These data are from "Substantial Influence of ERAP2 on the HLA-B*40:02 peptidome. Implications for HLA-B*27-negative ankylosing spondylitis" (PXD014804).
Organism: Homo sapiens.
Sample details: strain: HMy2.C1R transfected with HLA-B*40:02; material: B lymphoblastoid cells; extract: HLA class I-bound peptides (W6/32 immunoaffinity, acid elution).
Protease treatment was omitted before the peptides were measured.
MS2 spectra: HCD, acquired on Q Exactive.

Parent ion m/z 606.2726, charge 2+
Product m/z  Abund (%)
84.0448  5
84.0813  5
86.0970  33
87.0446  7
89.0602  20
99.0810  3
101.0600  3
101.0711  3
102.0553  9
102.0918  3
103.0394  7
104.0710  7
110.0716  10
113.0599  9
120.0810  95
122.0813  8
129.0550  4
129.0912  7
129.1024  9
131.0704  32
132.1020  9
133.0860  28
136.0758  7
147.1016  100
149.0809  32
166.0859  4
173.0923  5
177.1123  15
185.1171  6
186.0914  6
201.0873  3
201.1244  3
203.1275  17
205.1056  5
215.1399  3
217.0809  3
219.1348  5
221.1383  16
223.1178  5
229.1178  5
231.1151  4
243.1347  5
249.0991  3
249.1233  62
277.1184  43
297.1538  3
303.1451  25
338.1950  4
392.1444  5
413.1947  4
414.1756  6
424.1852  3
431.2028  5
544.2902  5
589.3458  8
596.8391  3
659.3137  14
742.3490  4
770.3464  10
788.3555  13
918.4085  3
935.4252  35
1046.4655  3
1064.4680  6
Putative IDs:
  FEFEDIQHF | 0.99
Monoisotopic mass: 1210.5295 Da
Backbone bonds with an ion: 8 of 8
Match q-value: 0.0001
Protein: DENN domain-containing protein 2C (DENND2C, Q68D51)
Protein positions: 272-280
Organism: Homo sapiens
Assignments: y1 = 166.0859, y2 = 303.1451, y3 = 431.2028, y4 = 544.2902, y5 = 659.3137, y6 = 788.3555, y7 = 935.4252, y8 = 1064.4680, b2 = 277.1184, b3 = 424.1852, b8 = 1046.4655, y3-H2O = 413.1947, y3-NH3 = 414.1756, y6-H2O = 770.3464, a2 = 249.1233, internal-DI-CO = 201.1244, internal-DI = 229.1178, internal-FED = 392.1444, Imm-E-H2O = 84.0448, Imm-L/I = 86.0970, Imm-Q = 101.0711, Imm-E = 102.0553, Imm-H = 110.0716, Imm-F = 120.0810